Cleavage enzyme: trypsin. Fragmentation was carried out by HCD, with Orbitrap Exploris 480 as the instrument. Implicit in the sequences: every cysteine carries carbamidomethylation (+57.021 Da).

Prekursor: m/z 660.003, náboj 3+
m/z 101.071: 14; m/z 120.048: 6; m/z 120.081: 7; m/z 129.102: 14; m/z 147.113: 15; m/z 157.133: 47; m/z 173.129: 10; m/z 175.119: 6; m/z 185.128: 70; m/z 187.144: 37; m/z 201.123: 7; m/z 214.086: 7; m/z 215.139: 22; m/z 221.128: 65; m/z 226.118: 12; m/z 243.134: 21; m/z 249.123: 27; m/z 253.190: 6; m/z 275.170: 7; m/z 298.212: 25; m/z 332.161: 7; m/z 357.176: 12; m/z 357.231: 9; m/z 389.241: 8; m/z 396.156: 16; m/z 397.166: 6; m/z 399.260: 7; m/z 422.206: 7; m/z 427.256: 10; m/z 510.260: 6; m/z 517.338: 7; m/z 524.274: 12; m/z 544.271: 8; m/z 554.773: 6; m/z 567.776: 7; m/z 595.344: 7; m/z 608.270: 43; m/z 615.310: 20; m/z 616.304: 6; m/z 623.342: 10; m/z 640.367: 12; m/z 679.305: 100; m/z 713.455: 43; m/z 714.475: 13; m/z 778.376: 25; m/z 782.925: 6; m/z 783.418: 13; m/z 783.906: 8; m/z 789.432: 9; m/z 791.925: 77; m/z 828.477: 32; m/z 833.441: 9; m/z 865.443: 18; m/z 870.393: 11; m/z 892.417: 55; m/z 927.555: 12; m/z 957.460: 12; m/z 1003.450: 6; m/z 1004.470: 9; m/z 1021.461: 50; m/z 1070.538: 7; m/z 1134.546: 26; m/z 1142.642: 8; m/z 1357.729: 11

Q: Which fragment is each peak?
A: 147.113 = y1 +K | 389.241 = y3 +LE | 517.338 = y4 +K | 713.455 = y6 +PV | 357.231 = y6++ | 828.477 = y7 +D | 927.555 = y8 +V | 1142.642 = y10 +NT | 1357.729 = y12 +SQ | 791.925 = y14++ +PQ | 865.443 = y15++ +M(ox) | 249.123 = b2 +TF | 396.156 = b3 +M(ox) | 129.102 = y1-H2O | 782.925 = y14-H2O++ | 783.418 = y14-NH3++ | 833.441 = y15-CH4SO++ | 332.161 = b3-CH4SO | 221.128 = a2 | 101.071 = Imm-Q | 120.081 = Imm-F

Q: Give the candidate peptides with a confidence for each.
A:
1. TFM(ox)PQSQNTVDPVKLEK - 99%
Further peaks fit a co-eluting peptide: ALLENVAGEM(ox)GAK, 2+, precursor 659.84. Ions: 185.128 = b2 | 275.170 = y3 | 298.212 = b3 | 422.206 = y4 | 427.256 = b4 | 608.270 = y6 | 640.367 = b6 | 679.305 = y7 | 778.376 = y8 | 892.417 = y9 | 1021.461 = y10 | 1134.546 = y11